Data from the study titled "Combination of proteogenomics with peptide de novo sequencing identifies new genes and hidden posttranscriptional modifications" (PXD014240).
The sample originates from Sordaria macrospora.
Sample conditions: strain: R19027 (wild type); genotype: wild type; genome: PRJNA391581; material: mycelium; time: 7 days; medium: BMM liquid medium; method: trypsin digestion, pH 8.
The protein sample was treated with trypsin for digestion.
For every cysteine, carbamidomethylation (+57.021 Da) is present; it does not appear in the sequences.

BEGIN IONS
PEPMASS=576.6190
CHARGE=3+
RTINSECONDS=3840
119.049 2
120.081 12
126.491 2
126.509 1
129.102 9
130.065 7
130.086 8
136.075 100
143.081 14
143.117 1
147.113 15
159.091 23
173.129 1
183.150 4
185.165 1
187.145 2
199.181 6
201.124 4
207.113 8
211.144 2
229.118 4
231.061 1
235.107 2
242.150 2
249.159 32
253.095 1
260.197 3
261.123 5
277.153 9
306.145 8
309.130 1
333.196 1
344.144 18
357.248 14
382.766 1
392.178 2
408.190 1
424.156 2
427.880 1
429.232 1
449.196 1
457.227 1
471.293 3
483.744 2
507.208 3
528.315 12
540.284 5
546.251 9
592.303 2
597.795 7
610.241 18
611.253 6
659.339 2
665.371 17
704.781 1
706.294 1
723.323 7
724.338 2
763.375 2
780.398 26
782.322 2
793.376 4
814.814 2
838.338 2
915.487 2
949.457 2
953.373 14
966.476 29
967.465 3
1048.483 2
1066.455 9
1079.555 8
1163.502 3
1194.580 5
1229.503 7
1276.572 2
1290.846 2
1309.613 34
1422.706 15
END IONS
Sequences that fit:
* AAYLDDLWDHGNPLK, probability 99%
Calculated monoisotopic mass: 1726.8315 Da
Error: +2.1 ppm
Intensity explained: 76%
Bonds covered: 13 of 14
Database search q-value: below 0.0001
Organism: Sordaria macrospora
Neutral mass: 1726.835 Da
Fragment assignments:
y1-H2O 129.10
y1-NH3 130.09
immonium Y 136.08
b2 143.08
y1 147.11
immonium W 159.09
internal PL-CO 183.15
internal LD-CO 201.12
internal AY-CO 207.11
internal PL 211.14
internal LD 229.12
internal DD 231.06
internal AY 235.11
internal YL-CO 249.16
internal DH 253.10
y2 260.20
internal YL 277.15
b3 306.15
internal HGN 309.13
y6++ 333.20
internal LDD 344.14
y3 357.25
internal YLD 392.18
internal DHGN 424.16
internal LDDL 457.23
y4 471.29
y8++ 483.74
internal YLDD 507.21
y5 528.32
y9++ 540.28
y10++ 597.80
y6 665.37
y7-NH3 763.38
y7 780.40
y13++ 793.38
y8-NH3 949.46
y8 966.48
y9 1079.56
y10 1194.58
y11 1309.61
y12 1422.71